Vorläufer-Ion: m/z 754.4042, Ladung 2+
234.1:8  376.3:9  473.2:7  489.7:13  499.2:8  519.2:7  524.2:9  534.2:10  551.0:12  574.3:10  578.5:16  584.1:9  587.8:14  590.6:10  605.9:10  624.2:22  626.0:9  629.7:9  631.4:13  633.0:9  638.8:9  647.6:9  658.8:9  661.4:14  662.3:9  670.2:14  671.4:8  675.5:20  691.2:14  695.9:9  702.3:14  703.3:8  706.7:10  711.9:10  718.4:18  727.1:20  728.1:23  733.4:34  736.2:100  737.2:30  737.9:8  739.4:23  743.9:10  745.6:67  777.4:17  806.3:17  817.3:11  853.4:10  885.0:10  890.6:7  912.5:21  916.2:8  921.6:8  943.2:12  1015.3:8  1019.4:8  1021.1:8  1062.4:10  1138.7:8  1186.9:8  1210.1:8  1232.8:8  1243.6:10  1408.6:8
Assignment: VSFLDESAAVLAASK [0.99]
Elemental formula: C67H110N16O23 | Monoisotopic mass: 1506.7930 Da | Intensity explained: 18% | From protein: J domain-containing protein (KP509_03G023300, A0A8T2V5D7) | Observed mass: 1506.794 Da
Peak labels: 234.1 y2 | 376.3 y4 | 534.2 a5 | 587.8 y12^2+ | 661.4 y13^2+ | 691.2 b6 | 745.6 prec-18^2+ | 817.3 y9 | 1019.4 b10 | 1408.6 y14

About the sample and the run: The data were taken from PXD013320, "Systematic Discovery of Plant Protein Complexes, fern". Sample organism: Ceratopteris richardii. Sample details: run type: fraction series; material: frond extract; extract: native extract, size exclusion chromatography. The digesting enzyme was trypsin. Instrument of acquisition: Orbitrap Fusion. MS2 resolution: low (0.5 m/z tolerance).